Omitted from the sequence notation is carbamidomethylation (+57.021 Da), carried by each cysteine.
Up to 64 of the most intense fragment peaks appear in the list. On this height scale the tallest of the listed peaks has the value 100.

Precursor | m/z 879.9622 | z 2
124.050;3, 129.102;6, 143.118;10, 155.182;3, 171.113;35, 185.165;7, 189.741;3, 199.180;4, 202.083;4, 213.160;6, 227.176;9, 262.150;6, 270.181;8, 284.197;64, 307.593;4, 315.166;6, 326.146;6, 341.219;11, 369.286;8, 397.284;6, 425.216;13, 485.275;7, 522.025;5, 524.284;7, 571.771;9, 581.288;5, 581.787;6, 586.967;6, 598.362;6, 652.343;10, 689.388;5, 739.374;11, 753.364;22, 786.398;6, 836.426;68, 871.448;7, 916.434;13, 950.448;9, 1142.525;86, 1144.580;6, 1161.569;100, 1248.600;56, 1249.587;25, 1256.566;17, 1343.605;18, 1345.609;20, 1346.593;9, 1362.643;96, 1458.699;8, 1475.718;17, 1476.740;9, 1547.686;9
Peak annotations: 143.118 [a2+], 171.113 [b2+], 199.180 [int(LI-CO)], 202.083 [int(NS)], 227.176 [int(LI)], 262.150 [y2+], 284.197 [b3+], 315.166 [int(INS)], 326.146 [int(PNN)], 341.219 [int(LIN)], 369.286 [a4+], 397.284 [b4+], 425.216 [y3+], 524.284 [y4+], 581.288 [y11++], 581.787 [y11++ 13C], 598.362 [b6+], 652.343 [y6+], 739.374 [y7+], 786.398 [y15-NH3++], 836.426 [y8+], 871.448 [precursor-NH3++], 1161.569 [y11+], 1248.600 [y12+], 1345.609 [y13-NH3+], 1362.643 [y13+], 1458.699 [y14-NH3+], 1475.718 [y14+]
Sequence: AVLINSPNNPSGAVYSR, probability 99%
Modifications: none
Theoretical neutral mass: 1757.9060 Da
Mass error: +2.2 ppm
Cleavages seen: 11 of 16
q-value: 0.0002
Species: Anaerostipes caccae
Measured neutral mass: 1757.910 Da
Likely co-fragmented peptide: VLGFSNPEYGSPAHER, 2+, precursor 880.43. Ions: 213.160 [b2+], 270.181 [b3+], 753.364 [y7+], 916.434 [y8+], 1142.525 [y10+], 1256.566 [y11+], 1343.605 [y12+], 1547.686 [y14+]

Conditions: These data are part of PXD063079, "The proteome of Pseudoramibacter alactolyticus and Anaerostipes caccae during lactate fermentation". Species in the dataset: Anaerostipes caccae and Pseudoramibacter alactolyticus. Conditions of this sample: material: cells; time: mid-exponential phase. Digestion was done with trypsin. Fragmentation by HCD; spectra measured on Q Exactive.